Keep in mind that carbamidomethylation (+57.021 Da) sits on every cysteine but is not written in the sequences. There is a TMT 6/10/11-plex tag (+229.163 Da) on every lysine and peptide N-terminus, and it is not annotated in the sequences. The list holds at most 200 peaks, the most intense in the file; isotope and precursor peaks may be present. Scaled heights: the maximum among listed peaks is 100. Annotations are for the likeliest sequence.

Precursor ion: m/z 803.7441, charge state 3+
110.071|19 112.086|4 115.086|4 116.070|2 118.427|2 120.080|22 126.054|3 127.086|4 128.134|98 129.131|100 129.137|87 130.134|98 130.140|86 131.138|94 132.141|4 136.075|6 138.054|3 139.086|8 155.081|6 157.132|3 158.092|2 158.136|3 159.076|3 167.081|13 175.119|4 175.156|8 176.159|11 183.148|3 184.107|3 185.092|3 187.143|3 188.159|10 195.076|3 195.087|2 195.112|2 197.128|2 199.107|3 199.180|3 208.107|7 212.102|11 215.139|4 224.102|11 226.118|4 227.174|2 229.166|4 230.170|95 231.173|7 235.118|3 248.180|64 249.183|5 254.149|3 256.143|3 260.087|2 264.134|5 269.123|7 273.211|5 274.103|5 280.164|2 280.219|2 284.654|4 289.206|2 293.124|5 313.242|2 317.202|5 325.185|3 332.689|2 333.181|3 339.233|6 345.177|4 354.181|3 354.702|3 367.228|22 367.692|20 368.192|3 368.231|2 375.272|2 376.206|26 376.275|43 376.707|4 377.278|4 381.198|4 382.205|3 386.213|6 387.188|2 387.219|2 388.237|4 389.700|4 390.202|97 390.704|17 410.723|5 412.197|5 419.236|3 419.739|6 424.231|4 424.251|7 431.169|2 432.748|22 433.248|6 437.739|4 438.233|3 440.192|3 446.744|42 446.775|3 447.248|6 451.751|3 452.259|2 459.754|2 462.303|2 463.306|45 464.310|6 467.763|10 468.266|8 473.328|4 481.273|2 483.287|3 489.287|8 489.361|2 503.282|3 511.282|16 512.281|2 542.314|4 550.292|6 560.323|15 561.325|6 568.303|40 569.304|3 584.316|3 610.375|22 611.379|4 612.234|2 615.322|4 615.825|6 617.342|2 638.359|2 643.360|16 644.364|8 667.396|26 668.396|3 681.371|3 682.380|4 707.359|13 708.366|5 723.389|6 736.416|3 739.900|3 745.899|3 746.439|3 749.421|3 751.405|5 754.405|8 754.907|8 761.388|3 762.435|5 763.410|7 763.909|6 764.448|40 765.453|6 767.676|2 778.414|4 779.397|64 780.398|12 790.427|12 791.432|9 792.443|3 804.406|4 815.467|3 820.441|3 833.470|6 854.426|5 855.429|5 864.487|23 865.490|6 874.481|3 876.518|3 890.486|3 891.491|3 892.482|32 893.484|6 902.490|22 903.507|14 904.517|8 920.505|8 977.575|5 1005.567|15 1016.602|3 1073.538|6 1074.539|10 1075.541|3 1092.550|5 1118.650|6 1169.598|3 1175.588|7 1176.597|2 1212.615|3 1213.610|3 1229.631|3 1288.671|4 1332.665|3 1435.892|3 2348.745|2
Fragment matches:
110.071	immonium H
120.080	immonium F
127.086	internal-GP-CO
128.134	reporter ion
129.131	reporter ion
129.137	reporter ion
130.134	reporter ion
130.140	reporter ion
131.138	reporter ion
132.141	reporter ion M+1
155.081	internal-GP
159.076	internal-TG
184.107	internal-PN-CO
187.143	internal-LT-CO
197.128	internal-LT-H2O
199.180	internal-II-CO
212.102	internal-PN
215.139	internal-LT
227.174	internal-II
230.170	tag ion
231.173	tag ion M+1
256.143	b3(2+)
260.087	internal-GDS
269.123	internal-GPN
274.103	internal-TGD
284.654	b4(2+)
325.185	internal-PNI
333.181	b5(2+)
339.233	a1
367.228	b1
368.231	b1 M+1
376.275	y1
377.278	y1 M+1
381.198	b6-H2O(2+)
382.205	internal-GPNI
387.188	internal-LTGD
390.202	b6(2+)
390.704	b6(2+) M+1
424.251	b2
437.739	b7-H2O(2+)
438.233	b7-NH3(2+)
446.744	b7(2+)
447.248	b7(2+) M+1
463.306	y2
464.310	y2 M+1
483.287	a3
503.282	b8(2+)
511.282	b3
512.281	b3 M+1
550.292	b4-H2O
568.303	b4
569.304	b4 M+1
610.375	y3
611.379	y3 M+1
667.396	y4
668.396	y4 M+1
746.439	y5-H2O
751.405	a6
761.388	b6-H2O
764.448	y5
765.453	y5 M+1
779.397	b6
780.398	b6 M+1
833.470	y6-H3PO4
864.487	a7
865.490	a7 M+1
892.482	b7
893.484	b7 M+1
920.505	y7-H3PO4
977.575	a8
1005.567	b8
1092.550	y9-H3PO4
1118.650	b9
Candidate peptides:
* HGSGPNIILTGDSS[+79.9663]PGFSK - 90%
* HGSGPNIILTGDS[+79.9663]SPGFSK - 10%
Explained intensity: 67%
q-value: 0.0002
Taxon: Homo sapiens
Neutral mass: 2408.210 Da

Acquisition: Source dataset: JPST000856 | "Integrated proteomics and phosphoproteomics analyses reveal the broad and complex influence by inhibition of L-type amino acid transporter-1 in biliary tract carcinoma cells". The sample derives from Homo sapiens. Sample details: strain: KKU-213; material: biliary tract cancer cells; extract: IMAC phosphopeptide enrichment. Digestion: trypsin. Source instrument: Q Exactive.